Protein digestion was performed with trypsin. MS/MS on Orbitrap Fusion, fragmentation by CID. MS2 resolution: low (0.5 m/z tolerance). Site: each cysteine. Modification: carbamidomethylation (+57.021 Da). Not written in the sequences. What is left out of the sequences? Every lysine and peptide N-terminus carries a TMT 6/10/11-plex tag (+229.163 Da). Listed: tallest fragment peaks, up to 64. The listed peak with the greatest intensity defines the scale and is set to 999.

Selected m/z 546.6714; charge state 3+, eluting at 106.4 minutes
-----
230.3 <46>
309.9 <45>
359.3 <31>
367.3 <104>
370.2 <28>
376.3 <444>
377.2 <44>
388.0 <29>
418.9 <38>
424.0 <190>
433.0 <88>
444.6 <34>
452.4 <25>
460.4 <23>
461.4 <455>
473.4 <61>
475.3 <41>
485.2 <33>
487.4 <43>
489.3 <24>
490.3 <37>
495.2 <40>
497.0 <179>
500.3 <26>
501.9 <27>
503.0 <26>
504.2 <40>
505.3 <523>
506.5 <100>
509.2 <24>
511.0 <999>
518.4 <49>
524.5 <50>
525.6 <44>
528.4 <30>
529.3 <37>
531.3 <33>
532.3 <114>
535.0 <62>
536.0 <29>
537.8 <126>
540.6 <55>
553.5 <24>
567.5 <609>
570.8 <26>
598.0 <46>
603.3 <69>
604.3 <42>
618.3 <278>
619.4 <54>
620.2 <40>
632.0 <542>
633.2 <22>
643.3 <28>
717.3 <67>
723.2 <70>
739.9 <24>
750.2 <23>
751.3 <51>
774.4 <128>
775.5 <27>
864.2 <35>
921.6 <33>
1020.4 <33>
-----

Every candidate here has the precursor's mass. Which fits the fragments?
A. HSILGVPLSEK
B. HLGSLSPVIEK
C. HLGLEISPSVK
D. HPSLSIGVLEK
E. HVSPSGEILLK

D, HPSLSIGVLEK.

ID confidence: very high, 98%
What each peak is: 367.3 b1 or b5-H2O 2+, 376.3 y1 or b5 2+, 424.0 b6-H2O 2+, 433.0 b6 2+, 461.4 b7 2+, 505.3 y2, 511.0 b8 2+, 567.5 b9 2+, 618.3 y3, 619.4 y3 isotope, 632.0 b10 2+, 717.3 y4, 751.3 b5, 774.4 y5, 775.5 y5 isotope, 921.6 b7, 1020.4 b8